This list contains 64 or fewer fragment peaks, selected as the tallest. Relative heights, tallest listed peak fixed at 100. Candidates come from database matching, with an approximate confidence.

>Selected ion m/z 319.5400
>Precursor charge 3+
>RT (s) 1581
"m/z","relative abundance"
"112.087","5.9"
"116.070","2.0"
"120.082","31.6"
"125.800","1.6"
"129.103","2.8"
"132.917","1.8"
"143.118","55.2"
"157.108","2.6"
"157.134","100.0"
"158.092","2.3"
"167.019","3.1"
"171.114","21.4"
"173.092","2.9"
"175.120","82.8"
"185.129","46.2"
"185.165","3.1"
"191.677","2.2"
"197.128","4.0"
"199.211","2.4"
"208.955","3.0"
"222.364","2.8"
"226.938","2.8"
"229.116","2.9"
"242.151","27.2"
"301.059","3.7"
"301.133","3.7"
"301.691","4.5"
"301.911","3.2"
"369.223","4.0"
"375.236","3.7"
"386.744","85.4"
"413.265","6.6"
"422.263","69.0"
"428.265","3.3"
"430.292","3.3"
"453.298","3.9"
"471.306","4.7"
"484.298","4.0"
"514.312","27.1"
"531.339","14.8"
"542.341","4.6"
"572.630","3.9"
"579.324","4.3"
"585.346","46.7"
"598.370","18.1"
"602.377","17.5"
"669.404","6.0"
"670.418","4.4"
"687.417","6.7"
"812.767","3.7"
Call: LAGLATVRR
Match confidence: near certain, 99%
Runners-up: none
Mods: none; Molecular formula: C41H77N15O11; Calculated monoisotopic mass: 955.5927 Da; Error: +5.7 ppm; Cleavages seen: 7 of 8; Neutral mass: 955.598 Da
Explained peaks:
112.087 imm. R-NH3
143.118 int GL-CO
157.108 y1-H2O
157.134 a2
158.092 y1-NH3
171.114 int GL
173.092 int AT
175.120 y1
185.129 b2
242.151 b3
301.691 y5²⁺
386.744 y7²⁺
413.265 y3-NH3
422.263 y8²⁺
428.265 int ATVR
430.292 y3
514.312 y4-NH3
531.339 y4
585.346 y5-NH3
602.377 y5

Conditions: Material from Homo sapiens was analysed. Acquired with HCD fragmentation.